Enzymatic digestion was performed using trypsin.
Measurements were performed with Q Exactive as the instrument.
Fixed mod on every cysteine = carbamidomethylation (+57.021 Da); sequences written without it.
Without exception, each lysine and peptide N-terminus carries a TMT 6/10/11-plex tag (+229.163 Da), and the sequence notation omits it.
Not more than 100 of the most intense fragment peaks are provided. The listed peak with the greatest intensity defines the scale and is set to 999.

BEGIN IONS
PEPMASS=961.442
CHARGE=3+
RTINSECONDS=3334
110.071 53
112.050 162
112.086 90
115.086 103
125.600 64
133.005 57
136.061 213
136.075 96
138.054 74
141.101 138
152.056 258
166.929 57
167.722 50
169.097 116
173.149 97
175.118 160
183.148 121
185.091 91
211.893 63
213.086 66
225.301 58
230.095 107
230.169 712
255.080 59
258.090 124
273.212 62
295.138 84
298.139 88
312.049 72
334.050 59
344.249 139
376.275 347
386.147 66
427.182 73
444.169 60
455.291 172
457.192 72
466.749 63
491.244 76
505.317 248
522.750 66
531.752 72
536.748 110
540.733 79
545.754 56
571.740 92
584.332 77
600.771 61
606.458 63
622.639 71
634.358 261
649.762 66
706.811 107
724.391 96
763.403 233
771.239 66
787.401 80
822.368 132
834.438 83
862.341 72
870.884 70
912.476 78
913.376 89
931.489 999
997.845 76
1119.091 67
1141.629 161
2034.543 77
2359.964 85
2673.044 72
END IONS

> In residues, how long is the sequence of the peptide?
Number of residues: 21.

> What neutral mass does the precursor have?
2881.304 Da, from (m/z − 1.00728) × 3.

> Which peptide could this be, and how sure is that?
RS(ph)EACPCQPDSGSPLPAEEEK (confidence 99%)

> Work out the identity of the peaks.
376.275 [y1], 505.317 [y2], 634.358 [y3], 763.403 [y4], 834.438 [y5], 931.489 [y6], 1141.629 [y8], 913.376 [b5], 457.192 [b5²⁺], 649.762 [b8²⁺], 455.291 [b2-H3PO4], 584.332 [b3-H3PO4], 536.748 [b7-H3PO4²⁺], 600.771 [b8-H3PO4²⁺], 706.811 [b10-H3PO4²⁺], 862.341 [b13-H2O²⁺], 870.884 [b14-H3PO4²⁺], 2359.964 [b19-H2O], 141.101 [internal PA-CO], 169.097 [internal PA], 185.091 [internal SP], 213.086 [internal PD], 230.095 [internal CP-CO], 258.090 [internal CP], 298.139 [internal PAE], 386.147 [internal PCQ], 427.182 [internal PAEE], 444.169 [internal PDSGS], 112.086 [imm. R-NH3], 230.169 [cleaved tag]

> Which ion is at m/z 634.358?
m/z 634.358 = y3; the last 3 residues (EEK), charge 1+.